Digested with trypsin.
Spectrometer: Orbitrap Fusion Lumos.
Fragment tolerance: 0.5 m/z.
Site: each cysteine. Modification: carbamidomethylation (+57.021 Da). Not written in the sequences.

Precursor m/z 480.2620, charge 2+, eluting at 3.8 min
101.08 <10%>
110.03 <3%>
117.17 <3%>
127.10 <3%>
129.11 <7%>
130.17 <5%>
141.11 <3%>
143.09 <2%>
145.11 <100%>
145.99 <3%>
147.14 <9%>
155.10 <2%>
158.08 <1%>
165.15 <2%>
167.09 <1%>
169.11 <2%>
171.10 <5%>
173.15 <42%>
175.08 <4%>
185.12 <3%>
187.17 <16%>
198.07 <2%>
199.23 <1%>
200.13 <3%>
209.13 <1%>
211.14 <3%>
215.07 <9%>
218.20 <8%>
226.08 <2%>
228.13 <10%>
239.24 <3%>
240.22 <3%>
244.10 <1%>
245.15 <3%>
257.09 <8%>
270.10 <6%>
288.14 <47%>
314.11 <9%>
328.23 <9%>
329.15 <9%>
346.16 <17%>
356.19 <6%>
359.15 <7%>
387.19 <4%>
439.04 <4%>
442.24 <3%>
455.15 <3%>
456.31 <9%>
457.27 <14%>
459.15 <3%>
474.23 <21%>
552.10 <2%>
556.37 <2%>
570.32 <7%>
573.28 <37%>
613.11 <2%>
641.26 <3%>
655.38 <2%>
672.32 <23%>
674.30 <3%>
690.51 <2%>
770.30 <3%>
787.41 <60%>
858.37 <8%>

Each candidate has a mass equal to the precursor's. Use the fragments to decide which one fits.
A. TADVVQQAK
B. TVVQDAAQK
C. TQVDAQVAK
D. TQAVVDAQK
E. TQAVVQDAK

Best fit: A

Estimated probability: 99%
Fragment assignments:
147.14: y1 +K
218.20: y2 +A
346.16: y3 +Q
474.23: y4 +Q
573.28: y5 +V
672.32: y6 +V
787.41: y7 +D
858.37: y8 +A
173.15: b2 +TA
288.14: b3 +D
387.19: b4 +V
129.11: y1-H2O
200.13: y2-H2O
328.23: y3-H2O
457.27: y4-NH3
556.37: y5-NH3
770.30: y7-NH3
155.10: b2-H2O
270.10: b3-H2O
145.11: a2
359.15: a4